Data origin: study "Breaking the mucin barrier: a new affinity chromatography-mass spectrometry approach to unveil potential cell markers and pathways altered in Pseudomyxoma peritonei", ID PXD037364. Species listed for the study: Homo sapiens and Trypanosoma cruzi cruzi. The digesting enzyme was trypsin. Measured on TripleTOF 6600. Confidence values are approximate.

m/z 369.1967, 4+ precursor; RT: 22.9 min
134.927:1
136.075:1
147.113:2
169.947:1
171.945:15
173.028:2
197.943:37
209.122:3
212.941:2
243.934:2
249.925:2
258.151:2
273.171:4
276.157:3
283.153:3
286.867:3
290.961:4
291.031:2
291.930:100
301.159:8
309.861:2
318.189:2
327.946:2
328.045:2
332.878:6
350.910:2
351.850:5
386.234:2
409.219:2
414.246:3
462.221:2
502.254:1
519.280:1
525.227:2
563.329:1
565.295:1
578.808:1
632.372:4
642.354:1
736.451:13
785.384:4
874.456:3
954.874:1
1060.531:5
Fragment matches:
147.11: y1
273.17: a3
276.16: y2
283.15: b3-H2O
301.16: b3
414.25: b4
502.25: y8(2+)
519.28: y4
632.37: y5
874.46: y7
1060.53: y9
Interpretation: RGSIGENQIKDEK
Estimated probability: 0.90
Modified residues: none; Molecular formula: C60H104N20O23; Calculated monoisotopic mass: 1472.7583 Da; Precursor mass error: -0.4 ppm; Bond coverage: 8 of 12; Source protein: Isoform 4 of Caldesmon (CALD1, Q05682-4); Organism: Homo sapiens; Residues whose order the peaks leave open: R1-S3, N7-Q8, K10-D11